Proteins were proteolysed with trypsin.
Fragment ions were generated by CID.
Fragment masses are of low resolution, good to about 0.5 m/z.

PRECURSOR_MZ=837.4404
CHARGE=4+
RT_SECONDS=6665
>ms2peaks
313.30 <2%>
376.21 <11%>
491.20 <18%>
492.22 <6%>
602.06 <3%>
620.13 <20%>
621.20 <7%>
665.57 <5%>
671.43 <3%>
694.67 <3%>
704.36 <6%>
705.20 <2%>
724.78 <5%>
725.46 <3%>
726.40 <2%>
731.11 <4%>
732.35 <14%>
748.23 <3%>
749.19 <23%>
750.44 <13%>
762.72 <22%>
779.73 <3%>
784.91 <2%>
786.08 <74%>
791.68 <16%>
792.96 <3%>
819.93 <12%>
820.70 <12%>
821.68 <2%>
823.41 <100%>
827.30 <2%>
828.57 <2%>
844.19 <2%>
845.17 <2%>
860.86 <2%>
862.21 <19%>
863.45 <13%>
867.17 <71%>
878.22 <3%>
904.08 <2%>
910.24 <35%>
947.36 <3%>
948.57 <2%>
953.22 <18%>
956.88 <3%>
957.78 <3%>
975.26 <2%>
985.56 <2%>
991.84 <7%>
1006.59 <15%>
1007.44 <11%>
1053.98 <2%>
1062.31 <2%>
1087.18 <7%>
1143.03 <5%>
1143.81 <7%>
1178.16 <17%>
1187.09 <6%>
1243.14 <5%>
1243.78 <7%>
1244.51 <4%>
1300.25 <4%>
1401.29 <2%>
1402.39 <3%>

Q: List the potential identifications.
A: (tmt)-FEPPLFHPNVYPSGTVC(cam)LSILEEDK(tmt)
Assignment confidence: 99%

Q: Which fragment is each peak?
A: 376.21 [y1]; 491.20 [y2]; 620.13 [y3]; 749.19 [y4]; 862.21 [y5]; 704.36 [b10^2+]; 786.08 [b11^2+]; 956.88 [b15^2+]; 1006.59 [b16^2+]; 1143.03 [b18^2+]; 1243.14 [b20^2+]; 731.11 [y4-H2O]; 492.22 [y2 isotope]; 621.20 [y3 isotope]

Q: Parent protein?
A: SUMO-conjugating enzyme UBC9 (Ube2i, P63280), residues 77 to 101.

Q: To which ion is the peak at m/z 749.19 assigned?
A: m/z 749.19 is assigned as y4, that is, the last 4 residues (EEDK), charge 1+.

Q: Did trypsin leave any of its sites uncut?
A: Zero.